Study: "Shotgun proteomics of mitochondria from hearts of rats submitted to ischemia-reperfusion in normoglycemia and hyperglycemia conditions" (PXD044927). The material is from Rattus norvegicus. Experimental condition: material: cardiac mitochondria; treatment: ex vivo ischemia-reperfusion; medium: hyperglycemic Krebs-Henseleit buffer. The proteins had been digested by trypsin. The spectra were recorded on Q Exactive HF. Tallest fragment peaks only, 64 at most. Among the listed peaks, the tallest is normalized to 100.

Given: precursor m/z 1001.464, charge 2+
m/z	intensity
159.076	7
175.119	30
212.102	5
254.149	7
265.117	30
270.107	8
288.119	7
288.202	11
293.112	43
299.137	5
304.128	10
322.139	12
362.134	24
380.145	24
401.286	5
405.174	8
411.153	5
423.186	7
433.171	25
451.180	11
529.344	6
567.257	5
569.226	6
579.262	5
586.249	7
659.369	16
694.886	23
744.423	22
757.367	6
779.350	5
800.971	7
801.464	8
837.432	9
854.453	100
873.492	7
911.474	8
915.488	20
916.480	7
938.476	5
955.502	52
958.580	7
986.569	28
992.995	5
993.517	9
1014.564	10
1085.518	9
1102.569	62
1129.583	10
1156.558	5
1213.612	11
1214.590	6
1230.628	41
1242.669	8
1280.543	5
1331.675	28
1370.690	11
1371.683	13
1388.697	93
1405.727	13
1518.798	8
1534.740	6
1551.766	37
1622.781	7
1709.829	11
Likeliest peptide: YESAYGTQFTPC[+125.0477]QLLR
Reliability: 90%
Explained intensity: 71% | Source protein: Trifunctional enzyme subunit alpha, mitochondrial (Hadha, Q64428) | Location: 736-751 | Measured neutral mass: 2000.913 Da | Order taken from the database: Y1-E2, P11-C12
Fragment ions:
175.119  y1
288.202  y2
401.286  y3
529.344  y4
854.453  y6
955.502  y7
1102.569  y8
1230.628  y9
1331.675  y10
1388.697  y11
1551.766  y12
1709.829  y14
293.112  b2
380.145  b3
451.180  b4
837.432  y6-NH3
938.476  y7-NH3
1213.612  y9-NH3
1370.690  y11-H2O
1534.740  y12-NH3
362.134  b3-H2O
433.171  b4-H2O
265.117  a2
423.186  a4
159.076  internal SA
270.107  internal ESA-H2O
288.119  internal ESA
304.128  internal SAY-H2O
322.139  internal SAY
567.257  internal PC[+125.0477]QL
1371.683  y11-H2O 13C